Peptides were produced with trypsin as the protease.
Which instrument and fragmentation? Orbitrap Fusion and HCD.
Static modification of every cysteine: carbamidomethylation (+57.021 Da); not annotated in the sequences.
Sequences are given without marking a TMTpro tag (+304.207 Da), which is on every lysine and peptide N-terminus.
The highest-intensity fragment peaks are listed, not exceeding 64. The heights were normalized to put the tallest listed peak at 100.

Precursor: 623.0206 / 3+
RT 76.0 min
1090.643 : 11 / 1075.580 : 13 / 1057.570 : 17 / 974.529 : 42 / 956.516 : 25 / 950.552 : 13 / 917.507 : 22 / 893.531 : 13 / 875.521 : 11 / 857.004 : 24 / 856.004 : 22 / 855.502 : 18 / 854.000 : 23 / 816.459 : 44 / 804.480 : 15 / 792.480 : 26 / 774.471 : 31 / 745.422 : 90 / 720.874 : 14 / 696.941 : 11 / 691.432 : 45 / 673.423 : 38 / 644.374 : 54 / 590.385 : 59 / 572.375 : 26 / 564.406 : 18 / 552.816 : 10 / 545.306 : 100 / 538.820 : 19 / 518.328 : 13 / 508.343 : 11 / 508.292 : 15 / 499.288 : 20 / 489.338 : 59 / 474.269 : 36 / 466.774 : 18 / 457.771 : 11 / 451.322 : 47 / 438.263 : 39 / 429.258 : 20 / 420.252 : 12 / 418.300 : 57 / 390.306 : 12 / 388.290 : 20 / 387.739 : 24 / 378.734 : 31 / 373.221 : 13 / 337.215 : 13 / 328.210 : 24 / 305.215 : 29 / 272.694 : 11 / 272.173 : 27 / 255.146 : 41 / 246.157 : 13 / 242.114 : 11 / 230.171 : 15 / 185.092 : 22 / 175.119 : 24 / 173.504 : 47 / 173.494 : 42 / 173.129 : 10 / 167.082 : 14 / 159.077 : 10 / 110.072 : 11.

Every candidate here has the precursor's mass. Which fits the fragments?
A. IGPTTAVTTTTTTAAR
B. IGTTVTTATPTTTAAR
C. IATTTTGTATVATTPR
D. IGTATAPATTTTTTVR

C: IATTTTGTATVATTPR.

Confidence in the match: almost certain
Interpreted peaks: 175.119 is y1 | 272.173 is y2 | 373.221 is y3 | 474.269 is y4 | 545.306 is y5 | 644.374 is y6 | 745.422 is y7 | 816.459 is y8 | 917.507 is y9 | 974.529 is y10 | 1075.580 is y11 | 418.300 is b1 | 489.338 is b2 | 590.385 is b3 | 691.432 is b4 | 792.480 is b5 | 893.531 is b6 | 950.552 is b7 | 255.146 is y2-NH3 | 956.516 is y10-H2O | 1057.570 is y11-H2O | 572.375 is b3-H2O | 673.423 is b4-H2O | 774.471 is b5-H2O | 875.521 is b6-H2O | 390.306 is a1 | 159.077 is int. TG | 305.215 is cleaved tag